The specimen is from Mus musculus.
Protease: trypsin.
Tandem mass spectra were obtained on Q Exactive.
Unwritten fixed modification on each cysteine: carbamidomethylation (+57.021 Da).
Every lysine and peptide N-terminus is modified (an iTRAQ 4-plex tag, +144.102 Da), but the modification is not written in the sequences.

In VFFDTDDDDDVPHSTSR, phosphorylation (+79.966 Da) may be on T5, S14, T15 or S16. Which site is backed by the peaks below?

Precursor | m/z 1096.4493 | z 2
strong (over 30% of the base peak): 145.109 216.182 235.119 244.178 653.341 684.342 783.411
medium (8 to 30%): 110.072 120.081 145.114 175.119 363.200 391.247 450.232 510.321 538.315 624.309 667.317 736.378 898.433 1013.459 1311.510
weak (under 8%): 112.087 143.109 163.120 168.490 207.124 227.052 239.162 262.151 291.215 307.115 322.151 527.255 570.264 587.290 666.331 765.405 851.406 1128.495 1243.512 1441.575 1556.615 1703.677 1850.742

A fit to y6+ at 684.342, y7+ at 783.411 and y8+ at 898.433 is obtained with T5 and not with S14. The site that agrees with y6+ at 684.342, y7+ at 783.411 and y8+ at 898.433 is T5 and not T15. y6+ at 684.342, y7+ at 783.411 and y8+ at 898.433 can be matched with the modification on T5, but not with it on S16. Site = T5; peptide = VFFDT(+79.97)DDDDDVPHSTSR.

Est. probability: 0.99
Peak annotations:
110.072: imm H
112.087: imm R-NH3
120.081: imm F
145.109: intact tag
175.119: y1+
207.124: internal-PH-CO
216.182: a1+
235.119: internal-PH
244.178: b1+
262.151: y2+
322.151: internal-PHS
363.200: y3+
391.247: b2+
450.232: y4+
510.321: a3+
538.315: b3+
570.264: y5-NH3+
587.290: y5+
653.341: b4+
666.331: y6-H2O+
667.317: y6-NH3+
684.342: y6+
736.378: b5-H3PO4+
765.405: y7-H2O+
783.411: y7+
851.406: b6-H3PO4+
898.433: y8+
1013.459: y9+
1128.495: y10+
1243.512: y11+
1311.510: b10-H3PO4+
1441.575: y13-H3PO4+
1556.615: y14-H3PO4+
1703.677: y15-H3PO4+
1850.742: y16-H3PO4+